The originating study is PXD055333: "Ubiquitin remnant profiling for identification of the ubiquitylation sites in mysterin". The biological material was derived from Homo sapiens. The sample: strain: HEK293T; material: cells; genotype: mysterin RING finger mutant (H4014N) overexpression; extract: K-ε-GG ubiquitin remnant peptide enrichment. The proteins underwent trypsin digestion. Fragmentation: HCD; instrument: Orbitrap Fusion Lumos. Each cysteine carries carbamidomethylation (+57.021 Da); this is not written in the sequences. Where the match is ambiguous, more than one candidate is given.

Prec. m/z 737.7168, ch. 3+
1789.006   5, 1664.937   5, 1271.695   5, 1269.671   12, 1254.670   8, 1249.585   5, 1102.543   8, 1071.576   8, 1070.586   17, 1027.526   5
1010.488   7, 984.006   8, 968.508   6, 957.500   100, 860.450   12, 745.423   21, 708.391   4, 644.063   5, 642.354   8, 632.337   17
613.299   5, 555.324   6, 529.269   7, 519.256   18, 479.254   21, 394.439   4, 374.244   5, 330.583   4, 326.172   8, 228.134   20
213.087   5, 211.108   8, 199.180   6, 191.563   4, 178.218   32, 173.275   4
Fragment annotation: 519.256 [y4], 632.337 [y5], 745.423 [y6], 860.450 [y7], 957.500 [y8], 479.254 [y8 2+], 1070.586 [y9], 1269.671 [y11], 228.134 [b2], 613.299 [b5], 984.006 [y16-NH3 2+], 211.108 [b2-NH3], 213.087 [int(PD)], 326.172 [int(LPD)], 555.324 [int(K[+114.0429]AQL)]
Match: VQQEQSK[+114.0429]AQLPDLLSEQR
Match confidence: 99%
Mods: a diglycine remnant of ubiquitin on K7
Molecular formula: C92H155N29O34
Calculated monoisotopic mass: 2210.1291 Da
Precursor error: -0.2 ppm
Intensity explained: 65%
Backbone bonds with an ion: 9 of 17
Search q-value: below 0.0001
Protein match: Rab GTPase-binding effector protein 2 (RABEP2, Q9H5N1)
Precursor neutral mass: 2210.129 Da